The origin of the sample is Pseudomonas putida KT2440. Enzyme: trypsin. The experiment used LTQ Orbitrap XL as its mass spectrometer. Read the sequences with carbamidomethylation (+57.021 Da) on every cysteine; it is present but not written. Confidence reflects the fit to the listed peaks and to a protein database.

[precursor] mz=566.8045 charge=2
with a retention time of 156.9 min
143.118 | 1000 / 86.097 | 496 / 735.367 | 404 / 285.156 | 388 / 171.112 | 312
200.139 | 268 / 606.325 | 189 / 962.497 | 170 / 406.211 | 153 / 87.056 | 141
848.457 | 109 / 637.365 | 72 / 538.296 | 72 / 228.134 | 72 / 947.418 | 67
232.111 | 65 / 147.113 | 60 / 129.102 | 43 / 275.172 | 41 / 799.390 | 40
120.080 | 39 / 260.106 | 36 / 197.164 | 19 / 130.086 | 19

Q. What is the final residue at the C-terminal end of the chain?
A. K, that is, lysine.

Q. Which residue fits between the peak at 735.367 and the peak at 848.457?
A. Delta = 113.090; match: leucine or isoleucine (L/I) (residue mass 113.084).

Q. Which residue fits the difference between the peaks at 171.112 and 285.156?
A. The spacing comes out at 114.044. That corresponds to asparagine (N), residue mass 114.043.

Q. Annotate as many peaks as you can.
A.
* 143.118 = a2
* 86.097 = imm L/I
* 735.367 = y6
* 285.156 = b3
* 171.112 = b2
* 200.139 = internal IN-CO
* 606.325 = y5
* 962.497 = y8
* 406.211 = y3
* 87.056 = imm N
* 848.457 = y7
* 538.296 = y9++
* 228.134 = internal IN
* 232.111 = internal MQ-CO
* 147.113 = y1
* 129.102 = y1-H2O
* 275.172 = y2
* 260.106 = internal MQ
* 130.086 = y1-NH3

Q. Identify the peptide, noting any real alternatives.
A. GINIESIMQK [almost certain]

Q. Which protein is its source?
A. Homoserine dehydrogenase (hom, Q88MU8), residues 376 to 385.

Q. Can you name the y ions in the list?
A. y1, y2, y3, y5, y6, y7, y8 and y9.

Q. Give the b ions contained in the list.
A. b2 and b3.